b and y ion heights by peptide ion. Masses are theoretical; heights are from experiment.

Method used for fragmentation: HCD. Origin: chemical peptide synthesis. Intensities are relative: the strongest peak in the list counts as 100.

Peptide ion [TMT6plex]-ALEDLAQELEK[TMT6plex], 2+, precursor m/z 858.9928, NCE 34
658.361, int 100 (b4)
376.276, int 61 (y1)
301.207, int 55 (b1)
1059.625, int 39 (y7)
618.402, int 37 (y3)
771.445, int 36 (b5)
414.291, int 35 (b2)
842.482, int 34 (b6)
1099.583, int 28 (b8)
747.445, int 27 (y4)
946.541, int 27 (y6)
505.318, int 26 (y2)
543.334, int 23 (b3)
875.504, int 22 (y5)
1341.710, int 17 (b10)
970.541, int 16 (b7)
1174.652, int 14 (y8)
1303.694, int 11 (y9)
1416.778, int 10 (y10)
1212.667, int 6 (b9)

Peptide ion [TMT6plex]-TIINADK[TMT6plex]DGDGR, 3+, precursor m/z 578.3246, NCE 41
232.140, int 100 (y2)
175.119, int 36 (y1)
404.189, int 36 (y4)
331.218, int 24 (b1)
444.302, int 24 (b2)
665.393, int 21 (b8^2)
438.740, int 19 (y6^2)
645.336, int 16 (y10^2)
751.417, int 16 (b10^2)
857.493, int 13 (b6)
557.386, int 11 (b3)
671.429, int 9 (b4)
779.927, int 8 (b11^2)
701.878, int 7 (y11^2)
519.216, int 3 (y5)
742.466, int 3 (b5)
1176.581, int 2 (y9)

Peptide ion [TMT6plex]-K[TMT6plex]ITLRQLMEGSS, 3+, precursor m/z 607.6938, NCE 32
815.000, int 100 (b10^2)
786.489, int 91 (b9^2)
193.082, int 83 (y2)
721.968, int 68 (b8^2)
106.050, int 66 (y1)
656.447, int 66 (b7^2)
294.218, int 55 (b1^2)
858.516, int 40 (b11^2)
350.760, int 34 (b2^2)
535.876, int 30 (b5^2)
599.905, int 23 (b6^2)
401.284, int 21 (b3^2)
1121.562, int 19 (y10)
457.826, int 15 (b4^2)
587.428, int 13 (b1)
1020.514, int 13 (y9)
1234.646, int 13 (y11)
250.103, int 11 (y3)
379.146, int 11 (y4)
510.186, int 9 (y5)
907.430, int 9 (y8)